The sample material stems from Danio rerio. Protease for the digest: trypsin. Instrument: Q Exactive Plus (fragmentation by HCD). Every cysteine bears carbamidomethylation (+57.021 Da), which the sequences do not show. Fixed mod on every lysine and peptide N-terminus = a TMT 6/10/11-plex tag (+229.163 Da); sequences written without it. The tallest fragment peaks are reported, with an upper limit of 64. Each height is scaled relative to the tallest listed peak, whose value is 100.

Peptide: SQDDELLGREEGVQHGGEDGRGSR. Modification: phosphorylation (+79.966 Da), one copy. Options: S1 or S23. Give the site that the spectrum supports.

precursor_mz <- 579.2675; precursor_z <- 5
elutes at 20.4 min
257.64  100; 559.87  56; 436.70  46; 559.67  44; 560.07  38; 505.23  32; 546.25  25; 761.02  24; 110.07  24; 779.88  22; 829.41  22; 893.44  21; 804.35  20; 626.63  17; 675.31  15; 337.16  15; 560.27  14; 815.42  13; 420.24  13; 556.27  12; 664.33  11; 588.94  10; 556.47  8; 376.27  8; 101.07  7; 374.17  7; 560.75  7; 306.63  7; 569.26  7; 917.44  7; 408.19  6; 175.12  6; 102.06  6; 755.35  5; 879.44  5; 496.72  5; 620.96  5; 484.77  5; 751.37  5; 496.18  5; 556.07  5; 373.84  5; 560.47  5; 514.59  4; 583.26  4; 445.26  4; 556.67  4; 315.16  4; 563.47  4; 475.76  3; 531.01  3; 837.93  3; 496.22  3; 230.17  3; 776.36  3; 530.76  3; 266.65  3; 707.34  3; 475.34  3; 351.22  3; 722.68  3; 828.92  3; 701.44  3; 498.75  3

b19+++ at 761.02, b12++ at 779.88 and b13++ at 829.41 can be explained by S23 but not by S1. The answer is S23, corresponding to SQDDELLGREEGVQHGGEDGRGS(ph)R.

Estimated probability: 99%
What each peak is:
mz,ion
257.64,y5-H3PO4++
559.87,parent-H3PO4^5 isotope
436.70,y9-H3PO4++
559.67,parent-H3PO4^5
560.07,parent-H3PO4^5 2nd isotope
505.23,y10-H3PO4++
761.02,b19+++
110.07,imm H
779.88,b12++
829.41,b13++
893.44,b14++
804.35,b5+
675.31,b4+
560.27,parent-H3PO4^5 3rd isotope
101.07,imm Q
306.63,y5++
569.26,y11-H3PO4++
917.44,b6+
408.19,y8-H3PO4++
175.12,y1+
102.06,imm E
751.37,b11++
445.26,b2+
315.16,y6-H3PO4++
230.17,intact tag
776.36,a5+
722.68,b18+++